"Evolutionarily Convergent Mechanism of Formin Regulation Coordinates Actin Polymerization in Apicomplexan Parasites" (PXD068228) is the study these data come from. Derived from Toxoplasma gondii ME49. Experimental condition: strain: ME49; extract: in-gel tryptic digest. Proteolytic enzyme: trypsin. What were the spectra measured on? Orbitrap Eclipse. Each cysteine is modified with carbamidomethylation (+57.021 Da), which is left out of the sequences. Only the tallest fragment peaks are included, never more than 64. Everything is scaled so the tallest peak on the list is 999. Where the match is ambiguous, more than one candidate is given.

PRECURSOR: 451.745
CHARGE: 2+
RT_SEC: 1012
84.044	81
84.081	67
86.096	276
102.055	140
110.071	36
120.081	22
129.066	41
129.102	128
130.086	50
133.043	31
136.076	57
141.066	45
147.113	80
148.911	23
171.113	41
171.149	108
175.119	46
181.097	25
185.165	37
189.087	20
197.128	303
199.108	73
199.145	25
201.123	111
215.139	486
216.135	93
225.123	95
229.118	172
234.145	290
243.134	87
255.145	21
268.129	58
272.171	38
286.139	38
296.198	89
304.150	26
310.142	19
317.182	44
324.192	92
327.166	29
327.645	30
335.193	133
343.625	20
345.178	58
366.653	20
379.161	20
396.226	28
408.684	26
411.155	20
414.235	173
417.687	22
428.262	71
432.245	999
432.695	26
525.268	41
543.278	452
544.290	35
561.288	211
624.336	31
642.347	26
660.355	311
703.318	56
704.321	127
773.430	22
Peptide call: ELVEPTSK (secure)
Mods: none | Theoretical neutral mass: 901.4757 Da | Explained intensity: 75% | Backbone bonds with an ion: 6 of 7 | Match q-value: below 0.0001 | Protein: MAG1 (MAG1, S8F4K6) | Residues whose order the peaks leave open: E1-L2
Fragment assignments: y4 = 432.25, a2 = 215.14, y5-H2O = 543.28, y6 = 660.36, y2 = 234.15, imm(L/I) = 86.10, y5 = 561.29, y4-H2O = 414.24, int(VE) = 229.12, a1 = 102.06, y3 = 335.19, y1-H2O = 129.10, int(VE-CO) = 201.12, b2-H2O = 225.12, y2-H2O = 216.14, b3-H2O = 324.19, b2 = 243.13, imm(E-H2O) = 84.04, y1 = 147.11, int(PT) = 199.11, imm(K-NH3) = 84.08, int(PTS-H2O) = 268.13, y1-NH3 = 130.09, y3-H2O = 317.18, int(PT-CO) = 171.11, int(PTS) = 286.14, y6-H2O = 642.35, int(PT-H2O) = 181.10, int(TS) = 189.09